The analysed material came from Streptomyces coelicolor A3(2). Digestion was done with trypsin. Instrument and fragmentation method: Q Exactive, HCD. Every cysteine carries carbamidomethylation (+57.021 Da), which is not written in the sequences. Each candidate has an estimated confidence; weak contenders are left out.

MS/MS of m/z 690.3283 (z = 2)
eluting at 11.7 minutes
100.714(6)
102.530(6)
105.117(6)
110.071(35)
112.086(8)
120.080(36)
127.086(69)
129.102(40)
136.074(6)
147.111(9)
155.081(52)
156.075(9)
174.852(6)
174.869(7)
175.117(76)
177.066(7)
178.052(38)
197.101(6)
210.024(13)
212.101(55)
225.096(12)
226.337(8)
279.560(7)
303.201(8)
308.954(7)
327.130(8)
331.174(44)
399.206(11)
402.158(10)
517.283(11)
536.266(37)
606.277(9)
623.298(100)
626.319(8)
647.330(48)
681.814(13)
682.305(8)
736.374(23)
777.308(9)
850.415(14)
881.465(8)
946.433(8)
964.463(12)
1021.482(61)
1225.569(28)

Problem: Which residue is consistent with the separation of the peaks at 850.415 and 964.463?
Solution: Measured gap 114.048 versus residue mass 114.043: a match to asparagine (N).

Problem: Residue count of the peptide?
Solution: The peptide is 13 residues long.

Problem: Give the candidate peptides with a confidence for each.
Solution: GPGFGNNISHSHR
Confidence: confident

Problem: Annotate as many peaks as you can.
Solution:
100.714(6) ?
102.530(6) ?
105.117(6) ?
110.071(35) immonium H
112.086(8) immonium R-17
120.080(36) immonium F
127.086(69) a2
129.102(40) ?
136.074(6) ?
147.111(9) ?
155.081(52) b2
156.075(9) ?
174.852(6) ?
174.869(7) ?
175.117(76) y1
177.066(7) ?
178.052(38) ?
197.101(6) SH-28 internal
210.024(13) ?
212.101(55) b3
225.096(12) SH internal
226.337(8) ?
279.560(7) ?
303.201(8) ?
308.954(7) ?
327.130(8) ?
331.174(44) ?
399.206(11) y3
402.158(10) ?
517.283(11) ?
536.266(37) y4
606.277(9) ?
623.298(100) y5
626.319(8) ?
647.330(48) ?
681.814(13) precursor-17^2
682.305(8) ?
736.374(23) y6
777.308(9) ?
850.415(14) y7
881.465(8) ?
946.433(8) ?
964.463(12) y8
1021.482(61) y9
1225.569(28) y11

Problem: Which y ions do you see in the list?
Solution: y1, y3, y4, y5, y6, y7, y8, y9 and y11.

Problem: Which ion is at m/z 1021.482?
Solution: Identity of m/z 1021.482: y9 - the last 9 residues (GNNISHSHR), charge 1+.